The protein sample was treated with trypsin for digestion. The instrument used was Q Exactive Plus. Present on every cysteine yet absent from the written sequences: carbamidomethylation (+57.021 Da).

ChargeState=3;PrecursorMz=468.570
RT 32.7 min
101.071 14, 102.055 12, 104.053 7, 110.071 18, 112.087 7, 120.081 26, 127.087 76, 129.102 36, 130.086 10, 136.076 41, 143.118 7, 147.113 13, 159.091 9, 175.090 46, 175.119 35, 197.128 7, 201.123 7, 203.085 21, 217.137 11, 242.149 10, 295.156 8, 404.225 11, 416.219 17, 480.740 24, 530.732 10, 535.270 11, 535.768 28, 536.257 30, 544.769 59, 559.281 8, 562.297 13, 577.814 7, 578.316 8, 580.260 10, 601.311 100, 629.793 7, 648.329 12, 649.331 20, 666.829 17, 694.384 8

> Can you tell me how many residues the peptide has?
Residues: 11.

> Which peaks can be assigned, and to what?
m/z 175.119: y(1)
m/z 295.156: y(4)++
m/z 416.219: y(6)++
m/z 480.740: y(7)++
m/z 544.769: y(8)++
m/z 601.311: y(9)++
m/z 666.829: y(10)++
m/z 203.085: b(2)
m/z 535.768: y(8)-H2O++
m/z 536.257: y(8)-NH3++
m/z 175.090: a(2)
m/z 242.149: internal IQ
m/z 101.071: immonium Q
m/z 102.055: immonium E
m/z 104.053: immonium M
m/z 112.087: immonium R-NH3

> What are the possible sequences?
AMIQEIEERER (very high)

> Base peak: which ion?
mz=601.311; ion=y(9)++; description=the last 9 residues (IQEIEERER), charge 2+

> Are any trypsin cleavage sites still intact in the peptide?
Missed cleavages: 1; C-terminal to R9.

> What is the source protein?
Serine aminopeptidase S33 domain-containing protein (TGGT1_286580, S7UP07), residues 795 to 805.